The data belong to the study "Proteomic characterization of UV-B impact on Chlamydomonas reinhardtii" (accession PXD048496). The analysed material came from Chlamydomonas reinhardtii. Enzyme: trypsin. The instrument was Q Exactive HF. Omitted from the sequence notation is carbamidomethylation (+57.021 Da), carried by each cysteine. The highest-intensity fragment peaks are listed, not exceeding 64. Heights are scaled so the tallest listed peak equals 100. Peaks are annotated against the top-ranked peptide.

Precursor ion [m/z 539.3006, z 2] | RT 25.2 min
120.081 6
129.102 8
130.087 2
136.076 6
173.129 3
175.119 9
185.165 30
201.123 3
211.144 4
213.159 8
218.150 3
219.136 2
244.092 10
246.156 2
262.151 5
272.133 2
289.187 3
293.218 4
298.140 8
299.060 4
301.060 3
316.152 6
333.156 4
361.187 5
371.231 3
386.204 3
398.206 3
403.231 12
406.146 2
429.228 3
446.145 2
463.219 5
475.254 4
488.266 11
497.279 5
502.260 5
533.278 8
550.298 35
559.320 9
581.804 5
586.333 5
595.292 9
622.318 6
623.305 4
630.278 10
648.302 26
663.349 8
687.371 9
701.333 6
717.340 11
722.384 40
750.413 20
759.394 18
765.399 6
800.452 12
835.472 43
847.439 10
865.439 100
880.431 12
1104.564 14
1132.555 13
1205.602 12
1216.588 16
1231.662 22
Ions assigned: [(120.081, "F immonium"), (129.102, "y1-H2O"), (130.087, "y1-NH3"), (185.165, "a2"), (201.123, "y2-NH3"), (213.159, "b2"), (218.150, "y2"), (289.187, "y3"), (298.140, "int. DTV-H2O"), (316.152, "int. DTV"), (333.156, "int. FNA"), (361.187, "int. VFN"), (386.204, "y4-NH3"), (403.231, "y4"), (463.219, "int. DTVF"), (550.298, "y5"), (750.413, "y7"), (865.439, "y8")]
Peptide candidates: {"VIDTVFNAAK": "near certain"}
PTMs: none
Theoretical neutral mass: 1076.5866 Da
Share of listed intensity explained: 38%
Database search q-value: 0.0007
Residues the ladder does not order: V1-I2, T4-V5, A9-K10